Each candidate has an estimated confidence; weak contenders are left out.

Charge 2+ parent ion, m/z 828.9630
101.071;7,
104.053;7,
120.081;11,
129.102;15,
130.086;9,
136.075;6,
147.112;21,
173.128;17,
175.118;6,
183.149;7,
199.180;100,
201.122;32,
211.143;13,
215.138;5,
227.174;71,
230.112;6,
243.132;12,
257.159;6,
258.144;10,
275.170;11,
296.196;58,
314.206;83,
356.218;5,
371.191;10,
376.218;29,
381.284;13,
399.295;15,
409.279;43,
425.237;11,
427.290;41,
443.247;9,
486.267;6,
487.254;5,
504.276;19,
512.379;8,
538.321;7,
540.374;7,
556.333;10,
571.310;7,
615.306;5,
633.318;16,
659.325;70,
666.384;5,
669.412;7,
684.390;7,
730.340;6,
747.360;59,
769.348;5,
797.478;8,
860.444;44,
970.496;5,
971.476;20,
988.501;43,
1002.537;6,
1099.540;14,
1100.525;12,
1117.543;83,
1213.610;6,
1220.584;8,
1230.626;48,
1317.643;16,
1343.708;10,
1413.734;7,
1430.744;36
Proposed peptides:
1) LISLLEQINEQTQK, probability 99%
Modifications: none | Molecular formula: C72H125N19O25 | Calculated monoisotopic mass: 1655.9094 Da | Precursor error: +1.2 ppm | Cleavages seen: 12 of 13 | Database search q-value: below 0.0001 | Observed mass: 1655.911 Da | Stretches of unproven order: none
Peak labels:
mz,ion
101.071,imm(Q)
129.102,y1-H2O
130.086,y1-NH3
147.112,y1
173.128,internal IS-CO
199.180,a2
201.122,internal IS
215.138,internal LE-CO
227.174,b2
230.112,internal QT
243.132,internal LE
257.159,y2-H2O
258.144,y2-NH3
275.170,y2
296.196,b3-H2O
314.206,b3
356.218,internal LLE
371.191,internal LEQ
376.218,y3
399.295,a4
409.279,b4-H2O
427.290,b4
443.247,internal SLLE
486.267,y4-H2O
487.254,y4-NH3
504.276,y4
512.379,a5
540.374,b5
615.306,y5-H2O
633.318,y5
669.412,b6
730.340,y6-NH3
747.360,y6
797.478,b7
860.444,y7
970.496,y8-H2O
971.476,y8-NH3
988.501,y8
1099.540,y9-H2O
1100.525,y9-NH3
1117.543,y9
1213.610,y10-NH3
1230.626,y10
1343.708,y11
1430.744,y12

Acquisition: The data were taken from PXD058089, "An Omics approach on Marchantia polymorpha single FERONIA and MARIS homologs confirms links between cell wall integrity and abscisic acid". The specimen is from Marchantia polymorpha. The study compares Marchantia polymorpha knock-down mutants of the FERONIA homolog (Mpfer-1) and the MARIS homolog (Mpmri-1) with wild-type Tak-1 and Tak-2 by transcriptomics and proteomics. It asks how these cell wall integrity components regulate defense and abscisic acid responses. Recorded for this sample: run type: fraction series; material: thallus with rhizoids; pooled conditions: Tak-1, Tak-2, Mpfer-1, Mpmri-1; extract: strong cation exchange fractionation; fraction: SCX fraction 8. Proteins were subjected to digestion with trypsin. Instrument: Q Exactive Plus, HCD.